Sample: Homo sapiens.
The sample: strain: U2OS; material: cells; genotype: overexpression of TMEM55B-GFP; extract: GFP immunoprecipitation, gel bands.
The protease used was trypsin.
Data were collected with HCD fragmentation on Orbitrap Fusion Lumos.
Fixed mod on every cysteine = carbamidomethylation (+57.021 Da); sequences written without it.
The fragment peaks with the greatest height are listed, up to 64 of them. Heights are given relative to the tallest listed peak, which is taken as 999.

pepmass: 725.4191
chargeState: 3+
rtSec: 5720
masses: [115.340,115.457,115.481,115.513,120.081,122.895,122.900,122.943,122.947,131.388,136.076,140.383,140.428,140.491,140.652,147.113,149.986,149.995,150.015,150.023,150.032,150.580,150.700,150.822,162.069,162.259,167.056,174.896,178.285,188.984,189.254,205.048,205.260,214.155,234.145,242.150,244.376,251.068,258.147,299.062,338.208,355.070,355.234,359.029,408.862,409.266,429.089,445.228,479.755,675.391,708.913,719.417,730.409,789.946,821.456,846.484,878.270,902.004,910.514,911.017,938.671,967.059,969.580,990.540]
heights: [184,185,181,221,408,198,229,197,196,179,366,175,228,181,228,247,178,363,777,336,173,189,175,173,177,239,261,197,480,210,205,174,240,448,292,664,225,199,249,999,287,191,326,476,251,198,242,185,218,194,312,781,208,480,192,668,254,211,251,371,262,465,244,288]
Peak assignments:
  147.113 y1
  234.145 y2
  990.540 y9
  789.946 y14^2
  846.484 y15^2
  910.514 y16^2
  967.059 y17^2
  242.150 b2
  355.234 b3
  902.004 y16-NH3^2
  338.208 b3-NH3
  214.155 a2
  719.417 precursor-H2O^3
  258.147 int. GSL
  136.076 imm. Y
  911.017 y16^2 isotope
Call: QLLQLYLQALEKEGSLLSK
ID confidence: fairly high, 90%
PTMs: none
Theoretical neutral mass: 2173.2358 Da
Precursor error: -0.2 ppm
Intensity explained: 34%
Measured neutral mass: 2173.235 Da
Residues the ladder does not order: Q1-L2, Y6-L10, E11-L17